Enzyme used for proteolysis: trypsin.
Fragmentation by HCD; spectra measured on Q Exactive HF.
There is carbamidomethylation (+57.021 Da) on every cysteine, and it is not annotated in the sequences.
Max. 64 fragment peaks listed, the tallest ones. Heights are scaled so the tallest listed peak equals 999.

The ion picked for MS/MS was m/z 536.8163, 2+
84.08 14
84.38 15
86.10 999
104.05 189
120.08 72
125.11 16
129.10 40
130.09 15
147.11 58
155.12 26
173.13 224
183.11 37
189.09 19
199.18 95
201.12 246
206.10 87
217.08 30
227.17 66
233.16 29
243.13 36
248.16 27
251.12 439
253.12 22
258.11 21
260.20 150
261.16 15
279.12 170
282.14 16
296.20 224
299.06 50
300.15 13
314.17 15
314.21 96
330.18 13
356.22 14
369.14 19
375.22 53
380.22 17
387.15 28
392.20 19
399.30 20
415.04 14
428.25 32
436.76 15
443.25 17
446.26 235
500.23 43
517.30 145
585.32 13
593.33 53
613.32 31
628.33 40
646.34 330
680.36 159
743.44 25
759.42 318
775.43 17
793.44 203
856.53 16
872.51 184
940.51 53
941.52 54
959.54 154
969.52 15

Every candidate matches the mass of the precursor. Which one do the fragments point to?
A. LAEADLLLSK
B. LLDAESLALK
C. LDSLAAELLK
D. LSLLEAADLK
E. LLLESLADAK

D, i.e. LSLLEAADLK.

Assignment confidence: almost certain
Fragment matches: 84.08 imm(K-NH3); 86.10 imm(L/I); 129.10 y1-H2O; 130.09 y1-NH3; 147.11 y1; 173.13 a2; 183.11 b2-H2O; 199.18 internal LL-CO; 201.12 b2; 227.17 internal LL; 243.13 internal LE; 258.11 internal AAD; 260.20 y2; 296.20 b3-H2O; 300.15 internal ADL; 314.17 internal LEA; 314.21 b3; 356.22 internal LLE; 375.22 y3; 380.22 y7 2+; 387.15 internal EAAD; 428.25 y4-H2O; 436.76 y8 2+; 443.25 internal SLLE; 446.26 y4; 517.30 y5; 628.33 y6-H2O; 646.34 y6; 759.42 y7; 872.51 y8; 941.52 y9-H2O; 959.54 y9